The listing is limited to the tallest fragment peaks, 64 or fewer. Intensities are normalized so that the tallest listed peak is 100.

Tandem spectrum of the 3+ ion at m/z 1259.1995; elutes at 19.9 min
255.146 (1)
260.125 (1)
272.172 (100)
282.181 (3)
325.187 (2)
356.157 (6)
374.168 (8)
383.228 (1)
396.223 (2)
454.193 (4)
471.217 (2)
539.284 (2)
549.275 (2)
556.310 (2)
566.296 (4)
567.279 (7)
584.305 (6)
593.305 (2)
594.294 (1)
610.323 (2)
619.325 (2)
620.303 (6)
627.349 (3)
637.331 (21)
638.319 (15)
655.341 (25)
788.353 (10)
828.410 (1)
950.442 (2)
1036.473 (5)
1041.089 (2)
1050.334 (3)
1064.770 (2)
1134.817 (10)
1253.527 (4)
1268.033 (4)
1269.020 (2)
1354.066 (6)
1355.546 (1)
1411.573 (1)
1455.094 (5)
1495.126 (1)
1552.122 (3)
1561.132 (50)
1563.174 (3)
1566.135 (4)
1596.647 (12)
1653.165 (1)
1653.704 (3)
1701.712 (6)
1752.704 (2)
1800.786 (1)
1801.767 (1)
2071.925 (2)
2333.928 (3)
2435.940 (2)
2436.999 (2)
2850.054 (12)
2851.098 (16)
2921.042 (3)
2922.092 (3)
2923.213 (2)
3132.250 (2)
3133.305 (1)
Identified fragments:
255.146  y2-NH3
260.125  b3
272.172  y2
282.181  int(PLA)
325.187  int(NPL)
356.157  b4-H2O
374.168  b4
396.223  int(NPLA)
454.193  b5-NH3
471.217  b5
556.310  a6
566.296  b6-H2O
567.279  b6-NH3
584.305  b6
627.349  a7
637.331  b7-H2O
638.319  b7-NH3
655.341  b7
788.353  y7
828.410  y15²⁺
950.442  y17²⁺
1036.473  y19²⁺
1253.527  precursor-NH3³⁺
1268.033  y23²⁺
1354.066  y25²⁺
1411.573  y26²⁺
1455.094  y27²⁺
1552.122  y29-H2O²⁺
1561.132  y29²⁺
1596.647  y30²⁺
1701.712  y32²⁺
1752.704  b34²⁺
2071.925  y19
Best candidate: TGTNPLAPDSDGDTC(cam)SDGDEDVNRNGIVDGNETDPR
Probability: 0.90
Intensity explained: 77% | Species: Myxococcus xanthus | Stretches of unproven order: T1-T3, P8-D9, G12-D13, T14-D17, G18-D19, E20-D21, V22-D29, G30-D34, P35-R36

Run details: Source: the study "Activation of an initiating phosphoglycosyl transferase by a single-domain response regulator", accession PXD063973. The sample comes from Myxococcus xanthus DK 1622. The sample: strain: DK1622 background; material: cells. Protease for the digest: trypsin. The instrument was Orbitrap Exploris 480, and the fragmentation method was HCD.